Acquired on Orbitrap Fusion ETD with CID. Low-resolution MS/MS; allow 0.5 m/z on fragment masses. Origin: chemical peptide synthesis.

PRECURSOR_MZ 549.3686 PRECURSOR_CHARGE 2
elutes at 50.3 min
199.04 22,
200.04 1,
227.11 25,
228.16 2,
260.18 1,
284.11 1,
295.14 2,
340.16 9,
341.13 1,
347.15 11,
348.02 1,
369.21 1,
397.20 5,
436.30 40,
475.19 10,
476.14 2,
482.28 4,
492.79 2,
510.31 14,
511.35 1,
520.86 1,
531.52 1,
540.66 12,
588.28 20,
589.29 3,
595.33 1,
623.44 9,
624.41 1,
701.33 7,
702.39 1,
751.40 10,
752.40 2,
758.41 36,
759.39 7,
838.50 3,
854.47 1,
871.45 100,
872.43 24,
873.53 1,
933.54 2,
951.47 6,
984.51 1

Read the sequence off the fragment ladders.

The neutral mass of the precursor (m/z 549.3686, 2+) is 1096.723 Da.

y series, read from the C-terminus, starting from water plus a proton (19.018):
y ion 347.15: +328.13 = residues left unassigned
y ion 475.19: +128.04 = K/Q
y ion 588.28: +113.09 = L/I
y ion 701.33: +113.05 = L/I
y ion 758.41: +57.08 = G
y ion 871.45: +113.04 = L/I
From: last y ion; to: whole peptide (MH+); difference: 226.28 = a gap that may be E + P, or L/I + L/I (this step gives no order)

b ions, from the N-terminus, starting at a proton (1.007):
b2 227.11: +226.10 = a gap that may be E + P, or L/I + L/I (this step gives no order)
b3 340.16: +113.05 = L/I
b4 397.20: +57.04 = G
b5 510.31: +113.11 = L/I
b6 623.44: +113.13 = L/I
b7 751.40: +127.96 = K/Q
b8 838.50: +87.10 = S
b9 951.47: +112.97 = L/I
Going from the last b ion to the whole peptide (MH+ minus water): 128.25 = K/Q

Sequence with mass gaps: [gap 226.10]LGLL(K/Q)SL(K/Q). Each L may be isoleucine.

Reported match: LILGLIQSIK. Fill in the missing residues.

LI accounts for the 226.10 gap (calc. 226.168).
Peptide mass: 1096.722 Da (calculated).

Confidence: 99%
Interpreted peaks: 871.45 = y8, 436.30 = y8 2+, 758.41 = y7, 227.11 = b2, 872.43 = y8 iso1, 199.04 = a2, 588.28 = y5, 510.31 = b5, 347.15 = y3, 475.19 = y4, 751.40 = b7, 623.44 = b6, 340.16 = b3, 701.33 = y6, 759.39 = y7 iso1, 951.47 = b9, 397.20 = b4, 482.28 = a5, 589.29 = y5 iso1, 838.50 = b8, 933.54 = b9-H2O, 492.79 = y9 2+, 752.40 = b7 iso1, 476.14 = y4 iso1, 511.35 = b5 iso1, 702.39 = y6 iso1, 624.41 = b6 iso1